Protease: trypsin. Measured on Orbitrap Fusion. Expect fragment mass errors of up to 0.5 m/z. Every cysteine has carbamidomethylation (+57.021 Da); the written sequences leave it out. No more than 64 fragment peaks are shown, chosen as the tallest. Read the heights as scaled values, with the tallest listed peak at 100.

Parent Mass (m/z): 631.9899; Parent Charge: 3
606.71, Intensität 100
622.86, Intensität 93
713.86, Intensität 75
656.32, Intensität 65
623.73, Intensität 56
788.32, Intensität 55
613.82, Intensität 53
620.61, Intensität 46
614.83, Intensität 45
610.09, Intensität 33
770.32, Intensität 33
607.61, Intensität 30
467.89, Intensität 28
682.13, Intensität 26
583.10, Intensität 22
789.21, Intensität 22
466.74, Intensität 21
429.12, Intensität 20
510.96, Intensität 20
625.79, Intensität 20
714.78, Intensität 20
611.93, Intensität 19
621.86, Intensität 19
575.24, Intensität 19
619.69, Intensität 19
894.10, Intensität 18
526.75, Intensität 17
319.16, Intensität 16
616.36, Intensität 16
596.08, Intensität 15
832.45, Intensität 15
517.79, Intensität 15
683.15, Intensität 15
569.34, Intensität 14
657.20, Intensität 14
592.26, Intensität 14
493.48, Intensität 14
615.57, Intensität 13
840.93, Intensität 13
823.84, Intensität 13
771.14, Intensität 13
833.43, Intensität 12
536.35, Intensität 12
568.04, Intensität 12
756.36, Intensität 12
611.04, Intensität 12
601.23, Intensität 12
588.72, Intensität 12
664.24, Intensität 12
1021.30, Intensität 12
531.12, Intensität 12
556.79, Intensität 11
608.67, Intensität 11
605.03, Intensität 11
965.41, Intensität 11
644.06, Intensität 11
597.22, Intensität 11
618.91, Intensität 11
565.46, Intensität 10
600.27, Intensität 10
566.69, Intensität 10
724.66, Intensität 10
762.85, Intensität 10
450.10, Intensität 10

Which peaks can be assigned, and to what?
319.16 y3 | 429.12 y8++ | 450.10 b4-H2O | 531.12 y5 | 583.10 b5 | 606.71 y11++ | 644.06 y6 | 656.32 y12++ | 664.24 b6-H2O | 682.13 b6 or b12++ | 713.86 y13++ | 770.32 y14++ | 788.32 b14++ | 823.84 b15++

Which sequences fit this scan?
* [Gln->pyro-Glu]-QDKIDVPEEGRLPDATK | 0.99

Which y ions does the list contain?
y3, y5, y6, y8, y11, y12, y13 and y14.

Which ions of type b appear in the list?
b5, b14 and b15.

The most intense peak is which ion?
The identity of the m/z 606.71 peak is y11++: the last 11 residues (PEEGRLPDATK), charge 2+.

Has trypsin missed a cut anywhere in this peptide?
The sequence shows 2: after K3 and R11.